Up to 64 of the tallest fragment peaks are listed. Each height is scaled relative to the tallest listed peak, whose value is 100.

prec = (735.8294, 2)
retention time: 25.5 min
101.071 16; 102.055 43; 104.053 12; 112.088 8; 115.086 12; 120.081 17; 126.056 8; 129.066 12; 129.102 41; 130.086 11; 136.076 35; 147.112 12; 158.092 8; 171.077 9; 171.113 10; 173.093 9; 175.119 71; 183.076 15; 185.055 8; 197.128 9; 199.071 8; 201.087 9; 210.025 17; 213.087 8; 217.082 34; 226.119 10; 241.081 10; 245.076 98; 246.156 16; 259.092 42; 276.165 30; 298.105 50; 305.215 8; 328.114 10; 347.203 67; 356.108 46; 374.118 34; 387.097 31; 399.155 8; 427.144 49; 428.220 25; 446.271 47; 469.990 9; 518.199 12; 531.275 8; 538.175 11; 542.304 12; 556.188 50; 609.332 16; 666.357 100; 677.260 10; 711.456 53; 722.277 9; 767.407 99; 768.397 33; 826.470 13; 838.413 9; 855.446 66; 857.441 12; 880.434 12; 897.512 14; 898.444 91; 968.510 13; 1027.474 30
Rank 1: QADEEMTGYVATR
Confidence in the match: 99%
Molecular formula: C60H95N17O24S
Calculated monoisotopic mass: 1469.6457 Da
Precursor error: -1.0 ppm
Intensity explained: 66%
Bond coverage: 9 of 12
From protein: Mitogen-activated protein kinase 11 (MAPK11, Q15759)
Position in protein: 174-186
Neutral mass: 1469.644 Da
Order taken from the database: Q1-E4
Fragment annotation:
666.36,y6
767.41,y7
245.08,internal-DE
898.44,y8
175.12,y1
347.20,y3
298.11,b3-NH3
556.19,b5-NH3
427.14,b4-NH3
446.27,y4
356.11,internal-DEE-H2O
102.06,imm. E
259.09,internal-EE
136.08,imm. Y
374.12,internal-DEE
217.08,internal-DE-CO
276.17,y2
1027.47,y9
101.07,a1
609.33,y5
183.08,b2-NH3
104.05,imm. M
880.43,y8-H2O
241.08,internal-EE-H2O
171.11,internal-VA
173.09,internal-AT
158.09,y1-NH3
112.09,imm. R-NH3

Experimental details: The sample was taken from Homo sapiens. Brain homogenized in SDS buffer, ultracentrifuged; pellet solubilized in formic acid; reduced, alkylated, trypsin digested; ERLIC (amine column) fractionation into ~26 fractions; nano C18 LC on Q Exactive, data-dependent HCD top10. Digestion: trypsin. Ion dissociation was performed by HCD.